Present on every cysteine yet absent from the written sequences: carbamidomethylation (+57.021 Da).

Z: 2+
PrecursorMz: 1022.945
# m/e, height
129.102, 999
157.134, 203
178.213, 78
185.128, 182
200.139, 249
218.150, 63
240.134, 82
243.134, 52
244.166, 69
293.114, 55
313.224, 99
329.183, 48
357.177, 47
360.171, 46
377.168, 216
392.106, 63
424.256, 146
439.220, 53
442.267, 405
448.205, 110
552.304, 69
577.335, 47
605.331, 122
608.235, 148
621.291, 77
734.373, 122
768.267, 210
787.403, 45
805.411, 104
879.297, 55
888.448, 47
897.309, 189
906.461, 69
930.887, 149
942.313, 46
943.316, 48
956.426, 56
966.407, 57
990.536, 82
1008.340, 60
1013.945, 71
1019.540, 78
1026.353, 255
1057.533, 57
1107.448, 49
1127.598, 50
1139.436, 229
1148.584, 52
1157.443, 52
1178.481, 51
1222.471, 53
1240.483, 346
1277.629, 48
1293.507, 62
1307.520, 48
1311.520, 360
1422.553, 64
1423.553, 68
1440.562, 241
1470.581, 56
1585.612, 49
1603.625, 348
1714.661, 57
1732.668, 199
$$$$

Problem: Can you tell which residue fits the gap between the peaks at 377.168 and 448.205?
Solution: Subtraction gives 71.037, which matches the residue mass of alanine (A) (71.037).

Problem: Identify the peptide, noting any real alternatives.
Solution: LAKEYEATLEECCAKDD
How sure: very strong

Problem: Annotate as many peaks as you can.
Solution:
b4	442.267
y11	1311.520
y13	1603.625
y10	1240.483
y8	1026.353
internal AK	200.139
y12	1440.562
y9	1139.436
y3	377.168
y6	768.267
a2	157.134
y14	1732.668
y7	897.309
b2	185.128
y15++	930.887
y5	608.235
b4-H2O	424.256
b5	605.331
b6	734.373
y4	448.205
b7	805.411
b3	313.224
b9	1019.540
p-H2O++	1013.945
b8	906.461
y12-H2O iso1	1423.553
y12-H2O	1422.553
internal CCA	392.106
y11-H2O	1293.507
y8-H2O	1008.340
y16++	966.407
y14-H2O	1714.661
b16++	956.426
y7-H2O	879.297
internal EY	293.114
y10-H2O	1222.471
b10	1148.584
internal LE	243.134
y13-H2O	1585.612
internal AKE	329.183
b11	1277.629
b8-H2O	888.448
a5	577.335
internal CAK	360.171
b7-H2O	787.403